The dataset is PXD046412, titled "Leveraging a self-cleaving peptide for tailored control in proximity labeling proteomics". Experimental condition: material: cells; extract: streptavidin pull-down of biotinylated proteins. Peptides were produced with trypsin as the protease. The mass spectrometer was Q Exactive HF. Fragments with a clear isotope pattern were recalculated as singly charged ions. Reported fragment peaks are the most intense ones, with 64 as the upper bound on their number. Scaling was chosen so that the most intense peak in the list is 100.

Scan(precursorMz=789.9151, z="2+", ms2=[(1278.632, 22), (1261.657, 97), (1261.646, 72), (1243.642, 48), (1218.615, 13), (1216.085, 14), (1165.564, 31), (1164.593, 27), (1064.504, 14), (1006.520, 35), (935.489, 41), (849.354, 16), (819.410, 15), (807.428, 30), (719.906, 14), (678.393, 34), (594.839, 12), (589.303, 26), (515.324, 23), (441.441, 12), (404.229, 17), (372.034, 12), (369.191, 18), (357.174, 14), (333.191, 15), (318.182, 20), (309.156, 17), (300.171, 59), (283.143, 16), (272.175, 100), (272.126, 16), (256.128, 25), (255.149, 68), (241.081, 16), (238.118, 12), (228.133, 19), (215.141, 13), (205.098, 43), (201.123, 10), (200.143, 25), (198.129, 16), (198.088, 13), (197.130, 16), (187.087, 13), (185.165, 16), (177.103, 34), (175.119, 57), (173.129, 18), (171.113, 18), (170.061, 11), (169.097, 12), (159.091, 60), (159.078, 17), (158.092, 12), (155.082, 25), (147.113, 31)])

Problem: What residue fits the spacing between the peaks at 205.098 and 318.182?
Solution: With a residue mass of 113.084, leucine or isoleucine (L/I) matches the gap of 113.084.

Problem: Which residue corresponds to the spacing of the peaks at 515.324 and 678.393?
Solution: The separation is 163.069, consistent with tyrosine (Y) at residue mass 163.063.

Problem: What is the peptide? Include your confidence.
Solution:
1. GFLPGTAQEYGGIIR: firm, 99%

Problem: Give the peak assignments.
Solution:
155.08 → int PG
158.09 → y1-NH3
171.11 → int GI
175.12 → y1
177.10 → a2
187.09 → b2-H2O
205.10 → b2
228.13 → int GGI
238.12 → int PGT-H2O
256.13 → int PGT
300.17 → b3-H2O
318.18 → b3
404.23 → y7++
515.32 → y5
678.39 → y6
807.43 → y7
935.49 → y8
1006.52 → y9
1064.50 → b10
1164.59 → y11
1243.64 → y12-H2O
1261.66 → y12

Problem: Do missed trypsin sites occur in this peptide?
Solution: None.

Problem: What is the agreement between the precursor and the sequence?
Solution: The theoretical value, m/z 789.9174, yields a relative error of -2.9 ppm.

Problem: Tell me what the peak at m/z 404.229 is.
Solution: Peak m/z 404.229 -> y7++: the last 7 residues (EYGGIIR), charge 2+.